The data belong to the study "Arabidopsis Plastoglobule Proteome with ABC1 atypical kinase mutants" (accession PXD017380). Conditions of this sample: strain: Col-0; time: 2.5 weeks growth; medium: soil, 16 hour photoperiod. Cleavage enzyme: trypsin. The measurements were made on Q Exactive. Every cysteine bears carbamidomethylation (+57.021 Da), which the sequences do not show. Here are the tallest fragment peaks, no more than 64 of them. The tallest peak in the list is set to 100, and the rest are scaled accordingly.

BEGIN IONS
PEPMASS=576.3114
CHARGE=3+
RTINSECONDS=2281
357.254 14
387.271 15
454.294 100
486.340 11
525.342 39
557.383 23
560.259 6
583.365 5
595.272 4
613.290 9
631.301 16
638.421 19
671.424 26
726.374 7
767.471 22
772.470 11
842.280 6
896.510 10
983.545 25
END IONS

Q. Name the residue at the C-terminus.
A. Residue: lysine (K).

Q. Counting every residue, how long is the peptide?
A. Residues: 16.

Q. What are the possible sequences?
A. ALTSEEISEEIAPPLK, 0.99

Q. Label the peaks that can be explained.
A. 357.254 = y3 | 454.294 = y4 | 525.342 = y5 | 638.421 = y6 | 767.471 = y7 | 896.510 = y8 | 983.545 = y9 | 631.301 = b6 | 613.290 = b6-18 | 726.374 = b7-18

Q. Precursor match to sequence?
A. The deviation from the calculated m/z of 576.3085 is +5.0 ppm.